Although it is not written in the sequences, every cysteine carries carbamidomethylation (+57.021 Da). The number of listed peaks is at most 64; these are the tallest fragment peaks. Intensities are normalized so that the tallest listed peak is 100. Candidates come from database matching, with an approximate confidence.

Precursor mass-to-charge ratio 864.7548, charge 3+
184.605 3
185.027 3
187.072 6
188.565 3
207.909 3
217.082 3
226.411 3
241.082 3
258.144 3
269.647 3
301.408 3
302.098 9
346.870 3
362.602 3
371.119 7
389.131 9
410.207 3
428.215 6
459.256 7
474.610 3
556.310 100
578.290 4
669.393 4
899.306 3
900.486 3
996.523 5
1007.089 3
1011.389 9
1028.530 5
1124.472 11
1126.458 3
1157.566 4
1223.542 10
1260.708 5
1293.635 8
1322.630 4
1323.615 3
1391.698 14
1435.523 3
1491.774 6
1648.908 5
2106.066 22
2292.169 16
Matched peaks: 459.256 y4, 556.310 y5 +P, 669.393 y6 +L, 1028.530 y9 +EET, 1157.566 y10 +E, 302.098 b3 +DGE, 389.131 b4 +S, 1011.389 b10, 1124.472 b11 +L, 1223.542 b12 +V, 258.144 y2-NH3, 371.119 b4-H2O, 187.072 internal GE, 217.082 internal ES, 410.207 internal PPSQ
Candidates, best first:
1. DGESVDASDLLVVLEEETLPPSQK plus a sodium ion in place of a proton (+21.982 Da), site not determined	toss-up, 40%

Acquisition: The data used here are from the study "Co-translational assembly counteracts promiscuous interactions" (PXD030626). In terms of species, the sample is from Saccharomyces cerevisiae. Sample conditions: material: affinity pull-down eluate. Digestion: trypsin. Instrument used: Orbitrap Fusion Lumos. The software merged each recognised isotope cluster into one peak at charge 1.